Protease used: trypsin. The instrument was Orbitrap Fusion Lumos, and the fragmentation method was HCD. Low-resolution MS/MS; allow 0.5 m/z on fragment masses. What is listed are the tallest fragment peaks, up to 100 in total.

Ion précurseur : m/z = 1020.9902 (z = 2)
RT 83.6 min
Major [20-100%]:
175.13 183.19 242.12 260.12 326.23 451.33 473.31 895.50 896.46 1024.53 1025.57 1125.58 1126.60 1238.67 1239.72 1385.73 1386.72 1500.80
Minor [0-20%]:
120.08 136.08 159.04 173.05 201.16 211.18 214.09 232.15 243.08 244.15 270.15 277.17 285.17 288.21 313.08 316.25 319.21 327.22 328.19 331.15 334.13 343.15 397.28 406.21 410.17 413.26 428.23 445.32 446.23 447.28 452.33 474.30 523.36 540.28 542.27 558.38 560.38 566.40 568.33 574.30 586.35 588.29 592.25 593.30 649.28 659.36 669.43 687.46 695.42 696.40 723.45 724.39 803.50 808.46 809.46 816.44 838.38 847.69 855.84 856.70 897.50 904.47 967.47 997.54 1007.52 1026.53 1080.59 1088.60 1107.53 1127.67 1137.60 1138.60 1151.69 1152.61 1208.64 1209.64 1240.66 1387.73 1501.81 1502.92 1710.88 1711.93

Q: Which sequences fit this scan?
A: DGSAPLDFLTESIEDYIR
Confidence in the match: 99%

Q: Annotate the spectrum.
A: {"y9": 1125.58, "y9 M+1": 1126.60, "y8": 1024.53, "y10": 1238.67, "y7": 895.50, "b3-H2O": 242.12, "y10 M+1": 1239.72, "y11": 1385.73, "y3": 451.33, "y8 M+1": 1025.57, "y11 M+1": 1386.72, "y7 M+1": 896.46, "y12": 1500.80, "b3": 260.12, "y1": 175.13, "b4-H2O": 313.08, "y5": 695.42, "y12 M+1": 1501.81, "imm(F)": 120.08, "y4": 566.40, "y6": 808.46, "b5": 428.23, "y2": 288.21, "y3 M+1": 452.33, "y5 M+1": 696.40, "y14 M+1": 1711.93, "y14": 1710.88, "y8-NH3": 1007.52, "y9-H2O": 1107.53, "y6 M+1": 809.46, "b4": 331.15, "a3": 232.15, "b2": 173.05, "b8": 803.50, "imm(Y)": 136.08, "y2-H2O": 270.15, "b5-H2O": 410.17, "b6-H2O": 523.36}

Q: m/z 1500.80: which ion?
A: The ion observed at m/z 1500.80 is y12. It represents the last 12 residues (DFLTESIEDYIR), charge 1+.

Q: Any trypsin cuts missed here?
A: No site was missed.

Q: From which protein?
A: DUF885 domain-containing protein (A0A913XIH7), residues 699 to 716.